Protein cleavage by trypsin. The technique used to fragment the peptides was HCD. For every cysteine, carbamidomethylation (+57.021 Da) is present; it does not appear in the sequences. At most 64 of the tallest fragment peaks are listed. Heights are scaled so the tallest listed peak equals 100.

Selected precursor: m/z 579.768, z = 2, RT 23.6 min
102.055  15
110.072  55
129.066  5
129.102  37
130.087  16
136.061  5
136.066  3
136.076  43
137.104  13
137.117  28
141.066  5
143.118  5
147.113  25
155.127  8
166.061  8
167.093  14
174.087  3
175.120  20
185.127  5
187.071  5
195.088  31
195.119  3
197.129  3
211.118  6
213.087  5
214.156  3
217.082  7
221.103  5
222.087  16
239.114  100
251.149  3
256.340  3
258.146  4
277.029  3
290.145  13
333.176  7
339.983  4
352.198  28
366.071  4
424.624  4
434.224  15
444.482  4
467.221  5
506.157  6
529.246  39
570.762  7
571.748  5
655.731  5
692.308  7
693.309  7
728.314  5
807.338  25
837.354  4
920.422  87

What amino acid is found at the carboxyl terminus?
K = lysine.

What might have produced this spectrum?
THLDEETGEK
Confidence: 0.99
Other contenders: none

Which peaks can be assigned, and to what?
102.06 -> immonium E; 110.07 -> immonium H; 129.10 -> y(1)-H2O; 130.09 -> y(1)-NH3; 147.11 -> y(1); 187.07 -> internal GE; 211.12 -> a(2); 221.10 -> b(2)-H2O; 239.11 -> b(2); 251.15 -> internal HL; 258.15 -> y(2)-H2O; 333.18 -> y(3); 352.20 -> b(3); 434.22 -> y(4); 467.22 -> b(4); 529.25 -> y(9)++; 570.76 -> parent-H2O++; 692.31 -> y(6); 807.34 -> y(7); 920.42 -> y(8)

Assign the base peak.
That's b(2) at m/z 239.114, in other words the first 2 residues (TH), charge 1+.

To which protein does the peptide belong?
Partner and localizer of BRCA2 (PALB2, Q86YC2), residues 86 to 95.

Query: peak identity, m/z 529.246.
That peak, m/z 529.246, is y(9)++: the last 9 residues (HLDEETGEK), charge 2+.